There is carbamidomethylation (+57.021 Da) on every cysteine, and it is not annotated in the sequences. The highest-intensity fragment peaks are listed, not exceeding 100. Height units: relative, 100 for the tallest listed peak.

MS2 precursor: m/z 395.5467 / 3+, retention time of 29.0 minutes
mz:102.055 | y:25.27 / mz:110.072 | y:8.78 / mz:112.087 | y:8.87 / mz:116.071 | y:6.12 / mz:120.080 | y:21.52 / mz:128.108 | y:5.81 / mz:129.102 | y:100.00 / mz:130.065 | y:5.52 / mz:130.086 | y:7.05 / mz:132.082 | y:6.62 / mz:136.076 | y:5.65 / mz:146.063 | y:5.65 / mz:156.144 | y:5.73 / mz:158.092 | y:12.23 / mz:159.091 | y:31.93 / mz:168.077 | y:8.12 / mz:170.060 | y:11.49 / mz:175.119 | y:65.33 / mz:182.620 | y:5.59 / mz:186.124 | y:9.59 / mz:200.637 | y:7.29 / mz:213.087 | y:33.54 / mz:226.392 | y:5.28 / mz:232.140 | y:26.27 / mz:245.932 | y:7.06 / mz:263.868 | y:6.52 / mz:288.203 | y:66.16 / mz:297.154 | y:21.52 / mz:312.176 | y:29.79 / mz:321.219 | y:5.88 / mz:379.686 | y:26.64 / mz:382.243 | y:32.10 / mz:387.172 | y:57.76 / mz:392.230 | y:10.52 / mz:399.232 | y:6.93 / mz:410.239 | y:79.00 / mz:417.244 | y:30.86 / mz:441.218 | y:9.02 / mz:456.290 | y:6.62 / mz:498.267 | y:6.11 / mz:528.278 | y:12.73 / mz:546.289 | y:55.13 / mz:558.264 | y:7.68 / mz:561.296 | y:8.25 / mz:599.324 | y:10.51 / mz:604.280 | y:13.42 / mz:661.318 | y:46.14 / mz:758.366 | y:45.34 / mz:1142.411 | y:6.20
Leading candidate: QGKIPDEELR
Reliability: 99%
Modifications: none
Chemical formula: C50H85N15O18
Error: -1.2 ppm
Matched intensity: 53%
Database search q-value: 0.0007
Observed mass: 1183.618 Da
Order taken from the database: Q1-I4
Fragment matches:
y1	175.119
y2	288.203
y3	417.244
y4	546.289
y5	661.318
y6	758.366
y6^2+	379.686
y3-H2O	399.232
y4-H2O	528.278
b2-H2O	168.077
b3-NH3	297.154
b4-NH3	410.239
a2	158.092
internal-GK	186.124
internal-PD	213.087
E immonium	102.055
R-NH3 immonium	112.087

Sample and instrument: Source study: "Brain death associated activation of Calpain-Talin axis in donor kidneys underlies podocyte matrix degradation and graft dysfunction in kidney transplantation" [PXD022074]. Sample species: Homo sapiens. The study asks whether proteolytic degradation of podocyte cytoskeletal proteins in kidneys donated after brain death relates to post-transplant graft dysfunction. Pooled donor kidney biopsies from suboptimal and good outcome groups were separated by SDS-PAGE, and gel lanes were cut into slices for protein topography and migration analysis (PROTOMAP). Each pool was run in two aliquot lanes. Sample conditions: run type: fraction series; material: kidney cortex biopsy, pooled; fraction: gel slice 15. Proteins were proteolysed with trypsin. MS instrument: Q Exactive HF.